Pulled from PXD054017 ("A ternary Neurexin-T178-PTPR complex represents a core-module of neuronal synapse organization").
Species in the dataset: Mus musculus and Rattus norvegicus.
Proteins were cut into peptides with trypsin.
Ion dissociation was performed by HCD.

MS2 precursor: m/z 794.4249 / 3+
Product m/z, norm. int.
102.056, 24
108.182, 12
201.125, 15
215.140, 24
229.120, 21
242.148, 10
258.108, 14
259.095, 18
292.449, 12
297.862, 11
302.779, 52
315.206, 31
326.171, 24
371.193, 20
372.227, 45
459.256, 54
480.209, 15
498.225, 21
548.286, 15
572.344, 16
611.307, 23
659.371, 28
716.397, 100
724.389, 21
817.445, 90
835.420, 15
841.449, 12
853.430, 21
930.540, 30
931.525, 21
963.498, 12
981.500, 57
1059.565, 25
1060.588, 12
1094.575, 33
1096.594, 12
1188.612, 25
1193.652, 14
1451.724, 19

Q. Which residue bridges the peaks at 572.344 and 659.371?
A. Peak-to-peak difference 87.027; matches serine (S), residue mass 87.032.

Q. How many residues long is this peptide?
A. Residues: 23.

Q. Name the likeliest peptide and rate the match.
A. PDIGDLLEQLVEEITGSLSGPAK
Match confidence: 99%
Other contenders: none

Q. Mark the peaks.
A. 102.06 (imm E) | 201.13 (y2-17) | 215.14 (IT internal) | 229.12 (DI internal) | 258.11 (EQ internal) | 259.10 (EE internal) | 315.21 (y3) | 326.17 (b3) | 371.19 (LEQ internal) | 372.23 (y4) | 459.26 (y5) | 480.21 (b5-18) | 498.23 (b5) | 572.34 (y6) | 611.31 (b6) | 659.37 (y7) | 716.40 (y8) | 724.39 (b7) | 817.45 (y9) | 835.42 (b8-18) | 853.43 (b8) | 930.54 (y10) | 981.50 (b9) | 1059.57 (y11) | 1094.58 (b10) | 1188.61 (y12) | 1193.65 (b11) | 1451.72 (b13)

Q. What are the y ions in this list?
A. y3, y4, y5, y6, y7, y8, y9, y10, y11 and y12.